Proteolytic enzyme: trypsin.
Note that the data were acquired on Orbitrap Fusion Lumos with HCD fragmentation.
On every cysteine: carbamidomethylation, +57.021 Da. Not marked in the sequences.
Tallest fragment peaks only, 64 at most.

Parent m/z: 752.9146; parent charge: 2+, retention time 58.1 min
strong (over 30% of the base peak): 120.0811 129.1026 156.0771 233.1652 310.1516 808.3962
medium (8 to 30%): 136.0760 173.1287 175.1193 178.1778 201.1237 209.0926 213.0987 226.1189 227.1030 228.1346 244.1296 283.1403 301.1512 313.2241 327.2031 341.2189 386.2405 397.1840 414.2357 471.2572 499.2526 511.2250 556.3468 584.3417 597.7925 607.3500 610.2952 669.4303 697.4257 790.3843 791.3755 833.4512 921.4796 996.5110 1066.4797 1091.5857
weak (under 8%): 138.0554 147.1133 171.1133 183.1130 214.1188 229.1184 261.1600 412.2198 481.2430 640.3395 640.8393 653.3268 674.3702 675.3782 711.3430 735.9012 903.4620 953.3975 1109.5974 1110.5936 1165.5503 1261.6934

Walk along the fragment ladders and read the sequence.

The precursor appears at m/z 752.9146 with charge 2+; its neutral mass is 1503.815 Da.

y-ion series, C-terminus onward, starting at 19.018 (water plus a proton):
y1 156.0771: +137.0593 = H
y2 213.0987: +57.0216 = G
y3 310.1516: +97.0529 = P
y4 397.1840: +87.0324 = S
y5 511.2250: +114.0410 = N
y6 610.2952: +99.0702 = V
y7 711.3430: +101.0478 = T
y8 808.3962: +97.0532 = P
y9 921.4796: +113.0834 = L/I
y11 1091.5857: +170.1061 = a gap that fits A + V, or G + L/I (order open)
y13 1261.6934: +170.1077 = a gap that fits A + V, or G + L/I (order open)
From the final y ion to the full peptide (MH+): 243.13 = a gap that fits D + K, or R + S (order open)

b series read N-terminus first; origin at a proton (1.007):
b2 244.1296: +243.1223 = a gap that fits D + K, or R + S (order open)
b3 301.1512: +57.0216 = G
b4 414.2357: +113.0845 = L/I
b5 471.2572: +57.0215 = G
b6 584.3417: +113.0845 = L/I
b7 697.4257: +113.0840 = L/I

What the steps support is <243.1223>GLGLLPTVNSPGH; they leave the rest open. Any L could be I.

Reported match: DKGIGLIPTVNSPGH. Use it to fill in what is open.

- DK: calculated 243.122, observed 243.1223
The whole peptide comes to 1503.805 Da, against 1503.815 measured.

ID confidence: 99%
Peak annotations: 156.0771 -> y1, 171.1133 -> GI internal, 173.1287 -> TV-CO internal, 183.1130 -> TV-H2O internal, 201.1237 -> TV internal, 213.0987 -> y2, 214.1188 -> VN internal, 226.1189 -> b2-H2O, 227.1030 -> b2-NH3, 228.1346 -> GIG internal, 244.1296 -> b2, 283.1403 -> b3-H2O, 301.1512 -> b3, 310.1516 -> y3, 341.2189 -> GIGL internal, 386.2405 -> a4, 397.1840 -> y4, 412.2198 -> PTVN internal, 414.2357 -> b4, 471.2572 -> b5, 499.2526 -> PTVNS internal, 511.2250 -> y5, 556.3468 -> a6, 584.3417 -> b6, 610.2952 -> y6, 669.4303 -> a7, 675.3782 -> b14²⁺, 697.4257 -> b7, 711.3430 -> y7, 790.3843 -> y8-H2O, 791.3755 -> y8-NH3, 808.3962 -> y8, 903.4620 -> y9-H2O, 921.4796 -> y9, 1091.5857 -> y11, 1261.6934 -> y13